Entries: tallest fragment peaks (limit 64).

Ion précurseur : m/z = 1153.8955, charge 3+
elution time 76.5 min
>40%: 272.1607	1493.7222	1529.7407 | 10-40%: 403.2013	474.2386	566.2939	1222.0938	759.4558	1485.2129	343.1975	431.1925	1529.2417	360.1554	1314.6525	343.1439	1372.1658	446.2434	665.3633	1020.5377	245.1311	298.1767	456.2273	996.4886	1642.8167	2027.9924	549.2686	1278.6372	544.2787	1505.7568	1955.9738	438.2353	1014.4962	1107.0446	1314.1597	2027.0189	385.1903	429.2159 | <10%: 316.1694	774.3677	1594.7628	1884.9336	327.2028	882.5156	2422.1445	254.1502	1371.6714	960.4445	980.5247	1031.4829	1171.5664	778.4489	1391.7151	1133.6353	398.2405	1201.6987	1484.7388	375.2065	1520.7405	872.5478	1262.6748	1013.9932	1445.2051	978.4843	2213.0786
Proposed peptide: SALMAPFDALTEWAANQHNEELNQLVQQYK
Posterior probability: 99%
Also possible: none in contention
PTMs: none
Calculated mass: 3458.6565 Da
Error: +2.4 ppm
Share of listed intensity explained: 80%
Bonds covered: 22 of 29
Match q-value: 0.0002
Protein: Bifunctional protein PutA (putA, A0A6L9JJ78)
Neutral mass: 3458.665 Da
Order taken from the database: S1-L3, N16-Q17, L22-Q24, Q28-K30
Assigned peaks: b3 at 272.1607; y25²⁺ at 1493.7222; y26²⁺ iso1 at 1529.7407; b4 at 403.2013; b5 at 474.2386; y4 at 566.2939; y20²⁺ at 1222.0938; y25-NH3²⁺ at 1485.2129; int. APFD at 431.1925; y26²⁺ at 1529.2417; int. PFD at 360.1554; y22²⁺ iso1 at 1314.6525; y23²⁺ iso1 at 1372.1658; a5 at 446.2434; y5 at 665.3633; int. LM at 245.1311; b5-H2O at 456.2273; y13 at 1642.8167; y17 iso1 at 2027.9924; y4-NH3 at 549.2686; y21²⁺ at 1278.6372; int. PFDAL at 544.2787; y12 at 1505.7568; y16 at 1955.9738; y3 at 438.2353; y17²⁺ iso1 at 1014.4962; y18²⁺ at 1107.0446; y22²⁺ at 1314.1597; y17 at 2027.0189; b4-H2O at 385.1903; int. ALM at 316.1694; y27²⁺ at 1594.7628; y15 at 1884.9336; b3-H2O at 254.1502; y23²⁺ at 1371.6714; y19²⁺ at 1171.5664; y6 at 778.4489; y11 at 1391.7151; y9 at 1133.6353; a4 at 375.2065; y26-NH3²⁺ at 1520.7405; y10 at 1262.6748; y17²⁺ at 1013.9932; y24²⁺ at 1445.2051; y16²⁺ at 978.4843; y18 at 2213.0786

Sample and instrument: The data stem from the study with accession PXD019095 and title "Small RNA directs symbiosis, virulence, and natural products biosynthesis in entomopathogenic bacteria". The sample is from Photorhabdus laumondii. The proteins were cleaved with trypsin. Instrument used: Q Exactive.